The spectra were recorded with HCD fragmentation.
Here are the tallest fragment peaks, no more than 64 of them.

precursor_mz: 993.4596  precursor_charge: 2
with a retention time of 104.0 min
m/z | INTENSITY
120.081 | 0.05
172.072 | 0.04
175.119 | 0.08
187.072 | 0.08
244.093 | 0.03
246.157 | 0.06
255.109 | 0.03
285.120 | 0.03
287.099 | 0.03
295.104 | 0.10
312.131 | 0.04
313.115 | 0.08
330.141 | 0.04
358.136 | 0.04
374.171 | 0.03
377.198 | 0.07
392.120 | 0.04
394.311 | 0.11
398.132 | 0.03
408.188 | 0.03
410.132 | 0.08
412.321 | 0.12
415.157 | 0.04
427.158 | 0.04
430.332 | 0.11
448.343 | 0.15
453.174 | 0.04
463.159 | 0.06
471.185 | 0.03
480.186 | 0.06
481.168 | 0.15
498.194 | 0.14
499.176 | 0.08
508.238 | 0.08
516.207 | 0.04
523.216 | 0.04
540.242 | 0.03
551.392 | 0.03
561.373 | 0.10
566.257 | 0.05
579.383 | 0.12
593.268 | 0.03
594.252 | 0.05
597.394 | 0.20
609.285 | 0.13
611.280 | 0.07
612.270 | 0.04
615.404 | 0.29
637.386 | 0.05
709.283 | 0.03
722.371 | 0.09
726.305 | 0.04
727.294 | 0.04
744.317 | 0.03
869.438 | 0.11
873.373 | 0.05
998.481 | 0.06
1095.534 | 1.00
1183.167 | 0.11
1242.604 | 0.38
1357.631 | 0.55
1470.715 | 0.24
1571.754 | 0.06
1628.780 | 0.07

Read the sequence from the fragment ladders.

The precursor ion (m/z 993.4596, charge 2+) has a neutral mass of 1984.905 Da.

For the y series, read from the C-terminus and start from water plus a proton (19.018):
y1 175.119: +156.101 = R
y2 246.157: +71.038 = A
y3 377.198: +131.041 = M
y4 508.238: +131.040 = M
y5 609.285: +101.047 = T
y6 722.371: +113.086 = L/I
y7 869.438: +147.067 = F
y8 998.481: +129.043 = E
y9 1095.534: +97.053 = P
y10 1242.604: +147.070 = F
y11 1357.631: +115.027 = D
y12 1470.715: +113.084 = L/I
y13 1571.754: +101.039 = T
y14 1628.780: +57.026 = G
Intact peptide (MH+) less the final y ion: 357.13 = residues left unassigned

Reading from the N-terminal end, the b series starts at a proton (1.007):
b? 187.072: +186.065 = a gap that could be W, or A + D, or E + G
b? 244.093: +57.021 = G
b? 358.136: +114.043 = N
b? 415.157: +57.021 = G
b? 516.207: +101.050 = T
b? 744.317: +228.110 = a gap that could be D + L/I, or E + V, or M + P

From these steps alone: [186.065 Da]GNGTLDFPEFLTMMAR. L stands for leucine or isoleucine, which have the same mass.

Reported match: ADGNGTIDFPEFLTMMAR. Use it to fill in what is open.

- AD: calculated 186.064, observed 186.065
Whole peptide: calculated 1984.902 Da, measured 1984.905.

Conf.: firm
Annotation:
y9 1095.534
y11 1357.631
y10 1242.604
y12 1470.715
b6-H2O 498.194
y5 609.285
y7 869.438
y6 722.371
y1 175.119
b6-NH3 499.176
b2 187.072
y4 508.238
b7-H2O 611.280
y14 1628.780
y3 377.198
y13 1571.754
y2 246.157
y8 998.481
immonium F 120.081
b9-H2O 873.373
b6 516.207
a4 330.141
internal-GN 172.072
b4 358.136
b8-H2O 726.305
b5 415.157
b8-NH3 727.294
b3 244.093
internal-DGN 287.099
b5-NH3 398.132
b8 744.317
internal-FPE 374.171